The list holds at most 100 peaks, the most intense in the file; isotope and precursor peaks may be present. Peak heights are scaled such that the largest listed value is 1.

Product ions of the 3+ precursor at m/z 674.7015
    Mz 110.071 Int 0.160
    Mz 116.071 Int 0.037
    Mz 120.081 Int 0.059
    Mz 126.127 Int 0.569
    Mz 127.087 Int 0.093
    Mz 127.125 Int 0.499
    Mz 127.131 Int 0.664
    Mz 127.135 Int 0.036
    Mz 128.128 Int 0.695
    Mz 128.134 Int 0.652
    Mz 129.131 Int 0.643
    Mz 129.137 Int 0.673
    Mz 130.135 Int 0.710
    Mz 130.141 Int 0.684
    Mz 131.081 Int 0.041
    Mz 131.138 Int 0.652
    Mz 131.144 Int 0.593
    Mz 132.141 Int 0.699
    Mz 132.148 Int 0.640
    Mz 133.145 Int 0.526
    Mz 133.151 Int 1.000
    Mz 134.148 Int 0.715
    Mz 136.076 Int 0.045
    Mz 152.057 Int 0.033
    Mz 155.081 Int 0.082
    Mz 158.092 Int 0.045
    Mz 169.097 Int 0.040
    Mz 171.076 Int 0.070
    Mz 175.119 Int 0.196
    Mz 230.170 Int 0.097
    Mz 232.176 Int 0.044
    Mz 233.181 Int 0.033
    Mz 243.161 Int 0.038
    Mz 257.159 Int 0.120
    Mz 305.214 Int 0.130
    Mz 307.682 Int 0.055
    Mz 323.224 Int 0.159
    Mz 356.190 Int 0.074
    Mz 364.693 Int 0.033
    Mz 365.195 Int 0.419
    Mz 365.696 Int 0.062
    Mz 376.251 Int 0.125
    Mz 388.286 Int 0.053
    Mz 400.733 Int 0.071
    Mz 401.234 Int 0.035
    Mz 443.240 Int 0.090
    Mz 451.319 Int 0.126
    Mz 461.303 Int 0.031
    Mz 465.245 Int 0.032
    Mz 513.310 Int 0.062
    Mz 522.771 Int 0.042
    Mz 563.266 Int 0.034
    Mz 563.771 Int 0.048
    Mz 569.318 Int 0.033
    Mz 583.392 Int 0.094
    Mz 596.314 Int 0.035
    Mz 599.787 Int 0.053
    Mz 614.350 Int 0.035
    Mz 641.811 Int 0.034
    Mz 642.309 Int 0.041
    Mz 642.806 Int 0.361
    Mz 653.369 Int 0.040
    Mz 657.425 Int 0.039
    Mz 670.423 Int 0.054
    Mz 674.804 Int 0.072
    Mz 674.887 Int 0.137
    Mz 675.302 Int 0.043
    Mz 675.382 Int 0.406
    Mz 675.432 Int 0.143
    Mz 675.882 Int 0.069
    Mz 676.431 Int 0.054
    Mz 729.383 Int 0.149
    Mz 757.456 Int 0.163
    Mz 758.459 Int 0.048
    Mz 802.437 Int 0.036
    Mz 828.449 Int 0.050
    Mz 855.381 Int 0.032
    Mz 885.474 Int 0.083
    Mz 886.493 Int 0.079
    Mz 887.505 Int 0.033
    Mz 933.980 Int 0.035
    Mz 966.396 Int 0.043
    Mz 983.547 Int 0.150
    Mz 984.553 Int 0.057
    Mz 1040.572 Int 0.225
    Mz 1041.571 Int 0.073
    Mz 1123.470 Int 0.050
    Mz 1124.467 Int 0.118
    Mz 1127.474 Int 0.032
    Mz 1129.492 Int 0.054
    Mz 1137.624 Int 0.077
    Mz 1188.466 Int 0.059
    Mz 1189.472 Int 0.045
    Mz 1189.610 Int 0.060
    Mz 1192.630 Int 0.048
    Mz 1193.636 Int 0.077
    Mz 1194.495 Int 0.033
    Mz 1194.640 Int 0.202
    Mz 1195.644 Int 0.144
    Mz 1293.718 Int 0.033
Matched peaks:
175.12,y1
583.39,y5
670.42,y6
757.46,y7
886.49,y8
983.55,y9
1040.57,y10
1137.62,y11
569.32,y11++
1194.64,y12
1293.72,y13
376.25,b1
513.31,b2
257.16,b2++
307.68,b3++
729.38,b4
365.20,b4++
828.45,b5
885.47,b6
443.24,b6++
158.09,y1-NH3
356.19,b4-H2O++
127.09,int(GP-CO)
155.08,int(GP)
110.07,H immonium
305.21,whole tag
126.13,reporter
127.13,reporter
127.13,reporter
127.14,reporter
128.13,reporter
128.13,reporter
129.13,reporter
129.14,reporter
130.14,reporter
130.14,reporter
131.14,reporter
131.14,reporter
132.14,reporter
132.15,reporter
133.15,reporter
133.15,reporter
134.15,reporter
365.70,b4++ isotope
758.46,y7 isotope
984.55,y9 isotope
1041.57,y10 isotope
1195.64,y12 isotope
Candidate peptides: {"[+304.2071]-AHTDVGPGPESSPVLVR": "99%"}
Formula: C82[13C]7H145N23[15N]2O28 | Monoisotopic mass: 2021.0866 Da | Precursor mass error: -2.0 ppm | Share of listed intensity explained: 80% | Cleavages seen: 13 of 16 | Organism: Homo sapiens | Residues whose order the peaks leave open: P13-V16

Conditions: The sample material stems from Homo sapiens. Digestion was done with trypsin. MS instrument: Orbitrap Exploris 480 | fragmentation: HCD.